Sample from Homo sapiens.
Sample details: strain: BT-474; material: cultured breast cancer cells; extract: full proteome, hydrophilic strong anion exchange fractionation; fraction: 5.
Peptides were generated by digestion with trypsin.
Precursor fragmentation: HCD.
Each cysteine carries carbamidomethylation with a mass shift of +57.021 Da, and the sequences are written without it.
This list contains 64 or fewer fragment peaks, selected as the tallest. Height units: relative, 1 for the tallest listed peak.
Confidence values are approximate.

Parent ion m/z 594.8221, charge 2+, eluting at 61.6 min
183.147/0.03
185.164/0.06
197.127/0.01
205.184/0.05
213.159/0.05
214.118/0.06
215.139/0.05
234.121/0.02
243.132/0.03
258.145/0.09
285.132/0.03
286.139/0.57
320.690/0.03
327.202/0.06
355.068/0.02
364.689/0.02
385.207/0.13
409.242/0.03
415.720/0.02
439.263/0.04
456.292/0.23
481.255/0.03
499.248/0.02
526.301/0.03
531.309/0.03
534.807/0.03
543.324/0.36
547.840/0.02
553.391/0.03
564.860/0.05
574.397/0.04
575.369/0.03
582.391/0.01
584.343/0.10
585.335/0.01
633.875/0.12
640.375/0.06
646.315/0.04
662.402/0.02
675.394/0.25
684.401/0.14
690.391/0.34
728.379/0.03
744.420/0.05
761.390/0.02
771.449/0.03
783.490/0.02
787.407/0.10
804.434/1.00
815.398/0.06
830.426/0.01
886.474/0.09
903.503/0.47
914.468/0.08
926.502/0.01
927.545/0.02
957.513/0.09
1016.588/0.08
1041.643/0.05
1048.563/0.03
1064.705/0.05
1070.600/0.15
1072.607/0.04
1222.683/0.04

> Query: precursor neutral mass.
1187.630 Da, where the mass equals 2 times (m/z − 1.00728).

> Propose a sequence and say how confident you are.
(carb)-EIVNFSPIAR
Conf.: confident, 99%
Next best: none found

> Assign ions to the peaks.
int(IV-CO) 185.164
int(IV) 213.159
int(VN) 214.118
a2 258.145
b2 286.139
int(IVN) 327.202
b3 385.207
y4-NH3 439.263
y4 456.292
b4 499.248
y5-NH3 526.301
y5 543.324
b5 646.315
y6 690.391
y7-NH3 787.407
y7 804.434
y8-NH3 886.474
y8 903.503
y9 1016.588

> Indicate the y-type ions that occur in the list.
y4, y5, y6, y7, y8 and y9.

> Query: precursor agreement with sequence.
We calculate m/z 594.8222, so the error is -0.2 ppm.